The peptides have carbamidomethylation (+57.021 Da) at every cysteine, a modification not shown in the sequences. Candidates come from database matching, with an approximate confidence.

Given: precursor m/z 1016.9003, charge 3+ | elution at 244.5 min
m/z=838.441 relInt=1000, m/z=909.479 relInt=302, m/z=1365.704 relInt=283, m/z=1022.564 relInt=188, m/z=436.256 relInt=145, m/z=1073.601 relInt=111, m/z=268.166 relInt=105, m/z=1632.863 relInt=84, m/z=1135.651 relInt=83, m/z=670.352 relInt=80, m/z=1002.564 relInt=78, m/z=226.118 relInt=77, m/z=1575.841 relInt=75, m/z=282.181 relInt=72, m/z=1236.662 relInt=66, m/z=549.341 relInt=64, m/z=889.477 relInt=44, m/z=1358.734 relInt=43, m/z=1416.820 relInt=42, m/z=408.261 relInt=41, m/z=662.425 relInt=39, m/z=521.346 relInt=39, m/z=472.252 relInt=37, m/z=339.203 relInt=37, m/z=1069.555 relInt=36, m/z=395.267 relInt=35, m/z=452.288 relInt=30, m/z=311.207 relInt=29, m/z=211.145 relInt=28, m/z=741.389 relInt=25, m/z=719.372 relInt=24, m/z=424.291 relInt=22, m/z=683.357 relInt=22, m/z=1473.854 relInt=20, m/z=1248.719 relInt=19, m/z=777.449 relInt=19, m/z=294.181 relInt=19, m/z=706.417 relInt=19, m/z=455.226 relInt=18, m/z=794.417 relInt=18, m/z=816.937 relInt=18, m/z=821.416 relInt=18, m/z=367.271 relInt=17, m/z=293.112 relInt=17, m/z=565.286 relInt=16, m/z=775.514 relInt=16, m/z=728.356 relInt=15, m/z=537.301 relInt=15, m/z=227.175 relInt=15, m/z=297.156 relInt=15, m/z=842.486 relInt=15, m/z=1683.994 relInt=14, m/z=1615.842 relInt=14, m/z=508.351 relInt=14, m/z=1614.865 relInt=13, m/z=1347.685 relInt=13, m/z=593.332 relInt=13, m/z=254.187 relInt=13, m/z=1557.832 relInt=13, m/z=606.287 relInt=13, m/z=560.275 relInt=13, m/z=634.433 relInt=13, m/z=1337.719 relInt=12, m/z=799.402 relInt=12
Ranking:
1. APQPPDLGLLAYEPLGPALLLAPAPTPAER (confidence 98%)
Intensity explained: 86%
Source protein: Zinc finger protein 219 (ZNF219, Q9P2Y4)
Position in protein: 343-372
Taxon: Homo sapiens
Measured neutral mass: 3047.679 Da
Assignments: 472.25 -> y4; 670.35 -> y6; 741.39 -> y7; 838.44 -> y8; 909.48 -> y9; 1022.56 -> y10; 1135.65 -> y11; 1248.72 -> y12; 1416.82 -> y14; 1473.85 -> y15; 842.49 -> y17²⁺; 297.16 -> b3; 606.29 -> b6; 719.37 -> b7; 889.48 -> b9; 1002.56 -> b10; 1073.60 -> b11; 1236.66 -> b12; 1365.70 -> b13; 1575.84 -> b15; 1632.86 -> b16; 455.23 -> y4-NH3; 821.42 -> y8-NH3; 1347.69 -> b13-H2O; 1557.83 -> b15-H2O; 1614.87 -> b16-H2O; 1615.84 -> b16-NH3; 211.15 -> int(PL); 226.12 -> int(PQ); 227.18 -> int(LL); 268.17 -> int(PLG); 282.18 -> int(PAL); 293.11 -> int(YE); 339.20 -> int(LGPA); 395.27 -> int(PALL); 436.26 -> int(PLGPA); 508.35 -> int(PALLL); 549.34 -> int(PLGPAL); 593.33 -> int(PPDLGL)

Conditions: The material is from Homo sapiens. Experimental condition: material: cell line; strain: JHOS4. Protein digestion was performed with trypsin. Fragmentation | HCD.